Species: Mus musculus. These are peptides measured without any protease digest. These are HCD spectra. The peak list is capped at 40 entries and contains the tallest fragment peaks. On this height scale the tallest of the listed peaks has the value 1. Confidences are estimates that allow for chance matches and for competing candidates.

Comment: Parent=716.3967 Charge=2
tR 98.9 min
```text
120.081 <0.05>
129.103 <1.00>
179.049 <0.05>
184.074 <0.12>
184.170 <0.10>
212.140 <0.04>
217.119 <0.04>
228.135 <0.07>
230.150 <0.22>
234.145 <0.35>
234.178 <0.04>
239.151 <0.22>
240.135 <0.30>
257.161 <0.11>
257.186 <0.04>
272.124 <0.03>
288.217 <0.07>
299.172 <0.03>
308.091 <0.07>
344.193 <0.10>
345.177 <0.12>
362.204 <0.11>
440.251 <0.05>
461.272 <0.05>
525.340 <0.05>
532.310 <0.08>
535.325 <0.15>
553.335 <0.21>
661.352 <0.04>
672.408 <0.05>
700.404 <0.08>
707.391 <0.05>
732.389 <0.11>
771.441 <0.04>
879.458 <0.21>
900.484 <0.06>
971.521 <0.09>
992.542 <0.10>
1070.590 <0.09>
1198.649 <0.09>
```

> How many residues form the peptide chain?
Residues: 13.

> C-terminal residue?
S, that is, serine.

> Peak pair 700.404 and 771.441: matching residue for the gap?
Observed difference: 71.037. Matching residue: alanine (A). Residue mass: 71.037.

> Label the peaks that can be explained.
234.15,y2
362.20,y3
461.27,y4
532.31,y5
661.35,y6
732.39,y7
879.46,y8
992.54,y9
440.25,b4
553.34,b5
700.40,b6
771.44,b7
900.48,b8
971.52,b9
1070.59,b10
1198.65,b11
217.12,y2-NH3
344.19,y3-H2O
345.18,y3-NH3
535.33,b5-H2O
525.34,a5
672.41,a6
707.39,parent-H2O++
212.14,internal TK-H2O
228.14,internal VQ
230.15,internal TK
257.16,internal QK
272.12,internal AEA
299.17,internal AVQ
120.08,imm(F)

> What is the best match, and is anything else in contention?
1. (pyro)-QVTKLFAEAVQKS (prob. 99%)

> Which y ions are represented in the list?
y2, y3, y4, y5, y6, y7, y8 and y9.

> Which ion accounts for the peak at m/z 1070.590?
m/z: 1070.590 | Ion: b10 | Description: the first 10 residues (QVTKLFAEAV), charge 1+

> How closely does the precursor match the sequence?
theoretical_mz=716.3957; error=+1.3 ppm.

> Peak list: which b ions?
b4, b5, b6, b7, b8, b9, b10 and b11.